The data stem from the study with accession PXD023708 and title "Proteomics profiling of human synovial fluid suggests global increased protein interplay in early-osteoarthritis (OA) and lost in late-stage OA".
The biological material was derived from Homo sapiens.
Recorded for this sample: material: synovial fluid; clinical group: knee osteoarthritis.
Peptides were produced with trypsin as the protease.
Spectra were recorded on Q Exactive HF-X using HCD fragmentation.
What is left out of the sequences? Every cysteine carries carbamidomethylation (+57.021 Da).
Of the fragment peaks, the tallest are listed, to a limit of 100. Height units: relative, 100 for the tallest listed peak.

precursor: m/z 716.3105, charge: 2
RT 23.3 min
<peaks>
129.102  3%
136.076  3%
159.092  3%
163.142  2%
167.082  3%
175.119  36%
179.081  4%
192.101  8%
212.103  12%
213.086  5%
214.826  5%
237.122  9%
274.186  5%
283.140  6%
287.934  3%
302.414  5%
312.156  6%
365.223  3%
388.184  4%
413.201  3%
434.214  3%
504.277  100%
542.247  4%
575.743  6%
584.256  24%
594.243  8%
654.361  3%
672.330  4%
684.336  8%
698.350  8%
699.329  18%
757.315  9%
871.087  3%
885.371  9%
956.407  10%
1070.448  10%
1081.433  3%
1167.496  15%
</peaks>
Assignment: YTPNAQYCQMR (very high)
Molecular formula: C60H90N18O19S2
Calculated monoisotopic mass: 1430.6071 Da
Bonds covered: 8 of 10
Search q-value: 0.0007
Organism: Homo sapiens
Precursor neutral mass: 1430.606 Da
Peak assignments: 136.076 imm(Y), 175.119 y1, 237.122 a2, 283.140 int(PNA), 434.214 y3, 575.743 y9-NH3²⁺, 584.256 y9²⁺, 594.243 y4, 757.315 y5, 885.371 y6, 956.407 y7, 1070.448 y8, 1167.496 y9